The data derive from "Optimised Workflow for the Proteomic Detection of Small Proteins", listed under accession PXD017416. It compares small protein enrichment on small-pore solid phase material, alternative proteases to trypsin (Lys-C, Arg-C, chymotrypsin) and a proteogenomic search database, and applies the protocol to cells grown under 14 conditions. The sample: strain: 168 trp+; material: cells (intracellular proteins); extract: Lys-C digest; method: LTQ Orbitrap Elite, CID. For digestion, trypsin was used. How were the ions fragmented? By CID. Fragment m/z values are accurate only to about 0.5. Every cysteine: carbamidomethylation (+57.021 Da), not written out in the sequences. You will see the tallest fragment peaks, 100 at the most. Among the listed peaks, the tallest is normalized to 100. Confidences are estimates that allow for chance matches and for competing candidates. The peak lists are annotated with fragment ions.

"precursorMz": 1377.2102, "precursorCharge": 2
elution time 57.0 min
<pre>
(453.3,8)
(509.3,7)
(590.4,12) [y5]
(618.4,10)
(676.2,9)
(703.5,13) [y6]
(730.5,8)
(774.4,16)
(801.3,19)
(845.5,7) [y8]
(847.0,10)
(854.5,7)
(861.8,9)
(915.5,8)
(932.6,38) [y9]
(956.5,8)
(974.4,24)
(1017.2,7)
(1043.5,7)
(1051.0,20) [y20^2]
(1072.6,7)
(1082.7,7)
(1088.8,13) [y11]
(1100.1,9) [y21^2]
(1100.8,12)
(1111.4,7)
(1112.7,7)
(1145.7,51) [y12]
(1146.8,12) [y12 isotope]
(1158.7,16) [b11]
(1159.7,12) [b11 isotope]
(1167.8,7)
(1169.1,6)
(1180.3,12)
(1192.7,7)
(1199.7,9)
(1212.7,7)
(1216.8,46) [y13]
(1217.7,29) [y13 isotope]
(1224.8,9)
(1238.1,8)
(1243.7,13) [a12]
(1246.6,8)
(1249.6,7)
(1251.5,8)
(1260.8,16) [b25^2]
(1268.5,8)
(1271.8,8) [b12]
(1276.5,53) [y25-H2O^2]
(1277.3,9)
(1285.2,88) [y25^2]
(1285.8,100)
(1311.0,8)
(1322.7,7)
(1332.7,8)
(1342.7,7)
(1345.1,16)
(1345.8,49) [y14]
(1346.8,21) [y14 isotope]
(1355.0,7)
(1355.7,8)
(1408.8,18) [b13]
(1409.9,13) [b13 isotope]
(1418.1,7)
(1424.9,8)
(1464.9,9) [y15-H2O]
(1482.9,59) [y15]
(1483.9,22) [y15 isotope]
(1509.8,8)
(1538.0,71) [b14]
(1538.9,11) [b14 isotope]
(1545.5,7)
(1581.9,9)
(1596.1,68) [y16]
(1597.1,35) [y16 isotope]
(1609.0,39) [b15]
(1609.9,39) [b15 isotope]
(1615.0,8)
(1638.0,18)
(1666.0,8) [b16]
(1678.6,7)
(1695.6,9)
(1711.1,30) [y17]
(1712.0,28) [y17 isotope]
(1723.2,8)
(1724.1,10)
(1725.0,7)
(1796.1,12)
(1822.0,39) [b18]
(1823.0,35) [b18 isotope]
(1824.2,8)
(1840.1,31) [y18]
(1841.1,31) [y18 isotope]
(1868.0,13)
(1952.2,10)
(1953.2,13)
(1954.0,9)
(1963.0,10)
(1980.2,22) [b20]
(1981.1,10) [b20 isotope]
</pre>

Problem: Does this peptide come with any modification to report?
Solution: No modifications to list.

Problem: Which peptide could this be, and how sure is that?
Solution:
  LAPASDVFIEDLHEAGGVSAALNELSK (confidence 99%)

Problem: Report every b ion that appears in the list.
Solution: b11, b12, b13, b14, b15, b16, b18, b20 and b25.

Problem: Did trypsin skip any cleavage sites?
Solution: No site was missed.

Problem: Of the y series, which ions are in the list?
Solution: y5, y6, y8, y9, y11, y12, y13, y14, y15, y16, y17, y18, y20, y21 and y25.